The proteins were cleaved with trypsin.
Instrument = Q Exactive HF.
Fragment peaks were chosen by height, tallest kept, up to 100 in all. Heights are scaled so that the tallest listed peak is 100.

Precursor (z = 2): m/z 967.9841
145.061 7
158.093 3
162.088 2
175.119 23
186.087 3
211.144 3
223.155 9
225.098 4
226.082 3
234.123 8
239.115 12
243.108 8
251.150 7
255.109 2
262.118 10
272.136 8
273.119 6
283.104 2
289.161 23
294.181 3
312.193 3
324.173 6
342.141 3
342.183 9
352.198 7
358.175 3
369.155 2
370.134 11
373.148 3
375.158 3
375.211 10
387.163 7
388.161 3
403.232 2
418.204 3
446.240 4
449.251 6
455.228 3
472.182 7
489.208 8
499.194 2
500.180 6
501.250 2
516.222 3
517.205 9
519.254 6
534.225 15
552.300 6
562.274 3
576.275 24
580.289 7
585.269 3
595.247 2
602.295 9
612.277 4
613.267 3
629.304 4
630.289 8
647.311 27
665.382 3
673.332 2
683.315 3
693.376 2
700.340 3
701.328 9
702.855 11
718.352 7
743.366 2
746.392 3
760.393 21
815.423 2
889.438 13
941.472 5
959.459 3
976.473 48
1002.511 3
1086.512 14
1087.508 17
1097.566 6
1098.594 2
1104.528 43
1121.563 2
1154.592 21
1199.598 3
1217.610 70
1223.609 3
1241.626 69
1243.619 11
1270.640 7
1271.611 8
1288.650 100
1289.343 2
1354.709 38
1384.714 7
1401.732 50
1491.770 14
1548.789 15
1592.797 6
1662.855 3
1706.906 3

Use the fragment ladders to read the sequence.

Neutral precursor mass: 1933.954 Da, from m/z 967.9841 at charge 2+.

y fragments, read from the C-terminus, starting with one water and one proton (19.018):
y1 175.119: +156.101 = R
y2 289.161: +114.042 = N
y3 418.204: +129.043 = E
y4 519.254: +101.050 = T
y5 576.275: +57.021 = G
y7 760.393: +184.118 = a gap, perhaps A + L/I
y8 889.438: +129.045 = E
y9 976.473: +87.035 = S
y10 1104.528: +128.055 = Q
y11 1217.610: +113.082 = L/I
y13 1401.732: +184.122 = a gap, perhaps A + L/I
y14 1548.789: +147.057 = F
Going from the last y ion to the whole peptide (MH+): 386.17 = an unread stretch

b series, read from the N-terminus, beginning at a proton (1.007):
b2 145.061: +144.054 = a gap, perhaps G + S
b3 273.119: +128.058 = Q
b4 387.163: +114.044 = N
b5 534.225: +147.062 = F
b6 647.311: +113.086 = L/I
b7 718.352: +71.041 = A
b ion 1288.650: +570.298 = an unread stretch

From b 1288.650, y 760.393 and the neutral mass: 113.07 = L/I
From b 1288.650, y 576.275 and the neutral mass: 71.04 = A

Combined: <gap 144.054>QNFLALQSELAGTENR. These steps give only the mass of each gap. Leu and Ile weigh the same, so both are written L.

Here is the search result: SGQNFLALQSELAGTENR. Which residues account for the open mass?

144.054 = SG (calculated 144.053)
The whole peptide comes to 1933.949 Da, against 1933.954 measured.

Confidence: almost certain, 99%
Peak labels: 1288.650 b12, 1217.610 y11, 1401.732 y13, 976.473 y9, 1104.528 y10, 647.311 b6, 576.275 y5, 175.119 y1, 289.161 y2, 760.393 y7, 1087.508 y10-NH3, 534.225 b5, 1548.789 y14, 1086.512 y10-H2O, 889.438 y8, 370.134 b4-NH3, 262.118 int. NF, 517.205 b5-NH3, 701.328 b7-NH3, 630.289 b6-NH3, 1271.611 b12-NH3, 272.136 y2-NH3, 234.123 int. NF-CO, 243.108 int. QN, 718.352 b7, 1384.714 y13-NH3, 1270.640 b12-H2O, 145.061 b2, 387.163 b4, 273.119 b3, 519.254 y4, 941.472 b9-H2O, 446.240 int. NFLA, 629.304 b6-H2O, 1199.598 y11-H2O, 1662.855 y15, 700.340 b7-H2O, 418.204 y3, 186.087 int. GQ, 959.459 parent-NH3++, 158.093 y1-NH3, 516.222 b5-H2O, 255.109 b3-H2O, 369.155 b4-H2O, 743.366 y7-NH3